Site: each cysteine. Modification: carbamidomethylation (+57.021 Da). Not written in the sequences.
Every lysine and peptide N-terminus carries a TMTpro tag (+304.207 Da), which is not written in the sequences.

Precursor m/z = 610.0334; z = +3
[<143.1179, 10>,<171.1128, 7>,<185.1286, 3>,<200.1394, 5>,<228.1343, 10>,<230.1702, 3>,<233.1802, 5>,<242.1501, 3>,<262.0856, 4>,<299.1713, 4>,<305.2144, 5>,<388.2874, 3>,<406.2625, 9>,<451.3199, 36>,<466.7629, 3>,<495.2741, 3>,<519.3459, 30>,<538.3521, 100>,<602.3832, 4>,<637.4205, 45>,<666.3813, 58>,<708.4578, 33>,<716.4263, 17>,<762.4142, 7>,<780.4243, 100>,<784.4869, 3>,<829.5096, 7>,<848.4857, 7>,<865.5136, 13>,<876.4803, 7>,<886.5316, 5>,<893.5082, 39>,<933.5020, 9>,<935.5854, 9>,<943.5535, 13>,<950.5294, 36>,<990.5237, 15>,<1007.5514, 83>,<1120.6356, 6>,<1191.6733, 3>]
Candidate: TLM[Oxidation]NLGGLAVSK
Estimated probability: 99%
Mass error: -0.1 ppm; Explained intensity: 96%; Organism: Python bivittatus; Precursor neutral mass: 1827.078 Da
Peak identities:
y(2) 538.3521
b(4) 780.4243
b(7) 1007.5514
b(3) 666.3813
y(3) 637.4205
b(5) 893.5082
y(1) 451.3199
b(6) 950.5294
y(4) 708.4578
b(2) 519.3459
b(4)-CH4SO 716.4263
b(7)-NH3 990.5237
b(7)-CH4SO 943.5535
a(5) 865.5136
internal-NL 228.1343
internal-LG-CO 143.1179
y(7) 935.5854
b(1) 406.2625
b(6)-NH3 933.5020
b(4)-H2O 762.4142
b(5)-NH3 876.4803
b(5)-CH4SO 829.5096
internal-LG 171.1128
b(8) 1120.6356
tag ion 305.2144
internal-NL-CO 200.1394
b(6)-CH4SO 886.5316
internal-M[Oxidation]N 262.0856
b(3)-CH4SO 602.3832
internal-GGLA 299.1713
internal-GLA 242.1501
b(9) 1191.6733
internal-LA 185.1286

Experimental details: Organism(s): Python bivittatus. Sample conditions: material: heart ventricle tissue; mixed: pooled feeding timepoints (TMT multiplex). Protease: trypsin. The instrument used was Q Exactive HF-X. Multiply charged fragments may be listed at their singly charged m/z, since the data were charge-deconvoluted.